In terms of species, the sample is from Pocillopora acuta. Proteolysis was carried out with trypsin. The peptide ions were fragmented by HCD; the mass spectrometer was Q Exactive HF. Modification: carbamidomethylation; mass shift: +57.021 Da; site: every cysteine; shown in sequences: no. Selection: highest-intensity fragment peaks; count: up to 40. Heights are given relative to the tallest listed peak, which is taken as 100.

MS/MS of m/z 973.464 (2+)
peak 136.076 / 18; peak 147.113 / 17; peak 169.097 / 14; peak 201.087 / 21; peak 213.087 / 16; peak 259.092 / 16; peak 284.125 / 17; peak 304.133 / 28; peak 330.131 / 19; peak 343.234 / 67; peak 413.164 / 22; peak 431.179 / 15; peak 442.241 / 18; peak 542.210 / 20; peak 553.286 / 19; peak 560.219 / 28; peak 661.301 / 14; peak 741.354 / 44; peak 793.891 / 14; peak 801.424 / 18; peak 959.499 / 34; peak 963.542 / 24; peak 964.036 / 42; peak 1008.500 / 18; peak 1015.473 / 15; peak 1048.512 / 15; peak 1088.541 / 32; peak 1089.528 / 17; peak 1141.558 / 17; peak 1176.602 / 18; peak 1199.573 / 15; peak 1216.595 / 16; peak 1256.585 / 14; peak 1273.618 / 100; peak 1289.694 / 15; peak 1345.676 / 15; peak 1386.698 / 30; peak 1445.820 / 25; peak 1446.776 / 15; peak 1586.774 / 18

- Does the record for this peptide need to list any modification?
  No modification to report.

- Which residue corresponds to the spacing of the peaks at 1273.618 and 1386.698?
  Gap of 113.080 observed, consistent with residue mass 113.084 for leucine or isoleucine (L/I).

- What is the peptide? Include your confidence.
  ETAEEIGQESAGQCIPVK
How sure: confident

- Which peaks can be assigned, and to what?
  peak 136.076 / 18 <?>; peak 147.113 / 17 <y1>; peak 169.097 / 14 <?>; peak 201.087 / 21 <int(AE)>; peak 213.087 / 16 <b2-H2O>; peak 259.092 / 16 <int(EE)>; peak 284.125 / 17 <b3-H2O>; peak 304.133 / 28 <?>; peak 330.131 / 19 <int(AEE)>; peak 343.234 / 67 <y3>; peak 413.164 / 22 <b4-H2O>; peak 431.179 / 15 <b4>; peak 442.241 / 18 <?>; peak 542.210 / 20 <b5-H2O>; peak 553.286 / 19 <?>; peak 560.219 / 28 <b5>; peak 661.301 / 14 <?>; peak 741.354 / 44 <?>; peak 793.891 / 14 <?>; peak 801.424 / 18 <y7>; peak 959.499 / 34 <y9>; peak 963.542 / 24 <?>; peak 964.036 / 42 <?>; peak 1008.500 / 18 <?>; peak 1015.473 / 15 <?>; peak 1048.512 / 15 <?>; peak 1088.541 / 32 <y10>; peak 1089.528 / 17 <?>; peak 1141.558 / 17 <?>; peak 1176.602 / 18 <?>; peak 1199.573 / 15 <y11-NH3>; peak 1216.595 / 16 <y11>; peak 1256.585 / 14 <y12-NH3>; peak 1273.618 / 100 <y12>; peak 1289.694 / 15 <?>; peak 1345.676 / 15 <?>; peak 1386.698 / 30 <y13>; peak 1445.820 / 25 <?>; peak 1446.776 / 15 <?>; peak 1586.774 / 18 <?>